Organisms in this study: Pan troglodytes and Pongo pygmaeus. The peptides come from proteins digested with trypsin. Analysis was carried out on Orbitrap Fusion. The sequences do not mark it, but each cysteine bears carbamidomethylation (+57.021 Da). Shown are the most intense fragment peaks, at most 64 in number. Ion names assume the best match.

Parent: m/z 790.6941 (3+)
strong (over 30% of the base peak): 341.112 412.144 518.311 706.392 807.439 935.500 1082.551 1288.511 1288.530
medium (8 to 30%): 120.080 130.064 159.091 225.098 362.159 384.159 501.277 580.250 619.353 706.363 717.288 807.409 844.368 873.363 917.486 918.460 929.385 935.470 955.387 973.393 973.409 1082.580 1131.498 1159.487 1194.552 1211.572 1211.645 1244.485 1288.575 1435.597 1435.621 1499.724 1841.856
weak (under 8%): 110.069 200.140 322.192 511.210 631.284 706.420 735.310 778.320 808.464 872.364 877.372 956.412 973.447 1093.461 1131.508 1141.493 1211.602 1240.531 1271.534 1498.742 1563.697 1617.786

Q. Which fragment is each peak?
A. 322.192: y2 +FR | 518.311: y4 +PV | 619.353: y5 +T | 706.392: y6 +S | 807.439: y7 +T | 935.500: y8 +Q | 1082.551: y9 +F | 1211.602: y10 +E | 1498.742: y12 +TW | 341.112: b3 +(-17.03)-QDN | 412.144: b4 +A | 511.210: b5 +V | 735.310: b7 +SH | 872.364: b8 +H | 973.409: b9 +T | 1159.487: b10 +W | 580.250: b10^2+ | 1288.530: b11 +E | 1435.597: b12 +F | 501.277: y4-NH3 | 917.486: y8-H2O | 918.460: y8-NH3 | 1617.786: y13-H2O | 1841.856: y15-H2O | 717.288: b7-H2O | 955.387: b9-H2O | 1141.493: b10-H2O | 844.368: a8 | 1131.498: a10 | 225.098: internal SH | 362.159: internal SHH | 110.069: immonium H | 120.080: immonium F | 159.091: immonium W

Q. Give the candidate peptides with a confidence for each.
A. (-17.03)-QDNAVSHHTWEFQTSTPVFR - confident, 99%

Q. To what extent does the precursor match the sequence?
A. The mass error is -9.3 ppm, as the calculated m/z is 790.7014.

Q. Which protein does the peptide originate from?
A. Protein-glutamine gamma-glutamyltransferase 4 (TGM4, Q3I1X6, Pan troglodytes), residues 18 to 37; the same sequence is also encoded elsewhere (other genes: 1).

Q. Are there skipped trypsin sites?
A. No, none.